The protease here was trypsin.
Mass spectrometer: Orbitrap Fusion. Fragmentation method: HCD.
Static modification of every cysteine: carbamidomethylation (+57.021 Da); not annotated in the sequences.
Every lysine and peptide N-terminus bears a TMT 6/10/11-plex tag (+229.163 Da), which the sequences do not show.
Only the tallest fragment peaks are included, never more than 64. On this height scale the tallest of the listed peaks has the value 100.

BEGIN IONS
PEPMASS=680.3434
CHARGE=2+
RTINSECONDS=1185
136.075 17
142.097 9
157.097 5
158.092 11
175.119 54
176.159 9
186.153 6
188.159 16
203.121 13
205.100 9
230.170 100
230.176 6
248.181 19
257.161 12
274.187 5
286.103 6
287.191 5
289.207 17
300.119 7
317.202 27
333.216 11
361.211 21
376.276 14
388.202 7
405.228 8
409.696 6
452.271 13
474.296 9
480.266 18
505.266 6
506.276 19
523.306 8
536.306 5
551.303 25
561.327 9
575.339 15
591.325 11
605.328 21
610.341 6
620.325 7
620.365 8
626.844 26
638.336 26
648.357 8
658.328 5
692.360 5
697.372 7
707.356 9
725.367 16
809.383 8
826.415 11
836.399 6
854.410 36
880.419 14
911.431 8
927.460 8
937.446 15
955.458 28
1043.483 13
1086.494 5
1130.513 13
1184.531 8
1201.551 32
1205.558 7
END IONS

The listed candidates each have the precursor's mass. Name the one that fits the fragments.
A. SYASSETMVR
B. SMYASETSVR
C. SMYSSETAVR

(A)

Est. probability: 99%
Identified fragments: 175.119 [y_1], 274.187 [y_2], 405.228 [y_3], 506.276 [y_4], 809.383 [y_7], 880.419 [y_8], 1043.483 [y_9], 317.202 [b_1], 480.266 [b_2], 551.303 [b_3], 638.336 [b_4], 725.367 [b_5], 854.410 [b_6], 955.458 [b_7], 1086.494 [b_8], 158.092 [y_1-NH3], 257.161 [y_2-NH3], 388.202 [y_3-NH3], 620.325 [b_4-H2O], 707.356 [b_5-H2O], 836.399 [b_6-H2O], 937.446 [b_7-H2O], 289.207 [a_1], 452.271 [a_2], 523.306 [a_3], 610.341 [a_4], 697.372 [a_5], 826.415 [a_6], 927.460 [a_7], 136.075 [Imm-Y], 230.170 [tag ion]